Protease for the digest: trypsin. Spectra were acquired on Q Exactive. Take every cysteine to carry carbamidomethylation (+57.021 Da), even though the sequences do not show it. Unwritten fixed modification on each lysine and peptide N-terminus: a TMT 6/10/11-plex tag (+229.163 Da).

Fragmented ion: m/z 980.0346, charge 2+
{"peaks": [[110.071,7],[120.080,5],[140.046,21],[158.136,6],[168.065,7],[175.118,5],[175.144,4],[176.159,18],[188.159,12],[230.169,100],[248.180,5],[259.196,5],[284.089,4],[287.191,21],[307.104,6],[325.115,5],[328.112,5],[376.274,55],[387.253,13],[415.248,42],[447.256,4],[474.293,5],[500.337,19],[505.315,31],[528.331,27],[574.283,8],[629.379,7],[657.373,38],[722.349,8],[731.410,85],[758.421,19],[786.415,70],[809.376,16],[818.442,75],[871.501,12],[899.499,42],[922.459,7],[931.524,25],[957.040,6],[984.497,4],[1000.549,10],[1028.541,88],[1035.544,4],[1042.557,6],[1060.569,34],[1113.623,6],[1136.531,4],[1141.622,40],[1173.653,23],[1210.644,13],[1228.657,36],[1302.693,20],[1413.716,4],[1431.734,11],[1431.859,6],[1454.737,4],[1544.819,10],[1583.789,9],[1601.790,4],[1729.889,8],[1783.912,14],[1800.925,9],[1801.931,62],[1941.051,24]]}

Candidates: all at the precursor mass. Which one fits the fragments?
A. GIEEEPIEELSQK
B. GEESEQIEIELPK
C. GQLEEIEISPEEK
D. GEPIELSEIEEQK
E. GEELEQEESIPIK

Best fit: C
In terms of matched b and y ions, the counts are 3 for A, 3 for B, 21 for C, 3 for D and 3 for E.

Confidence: 99%
Assignments: 376.274 (y1); 505.315 (y2); 731.410 (y4); 818.442 (y5); 931.524 (y6); 1060.569 (y7); 1173.653 (y8); 1302.693 (y9); 1431.734 (y10); 1544.819 (y11); 287.191 (b1); 415.248 (b2); 528.331 (b3); 657.373 (b4); 786.415 (b5); 899.499 (b6); 1028.541 (b7); 1141.622 (b8); 1228.657 (b9); 1454.737 (b11); 1583.789 (b12); 1042.557 (y7-18); 1413.716 (y10-18); 1210.644 (b9-18); 259.196 (a1); 387.253 (a2); 500.337 (a3); 629.379 (a4); 758.421 (a5); 871.501 (a6); 1000.549 (a7); 1113.623 (a8); 230.169 (whole tag)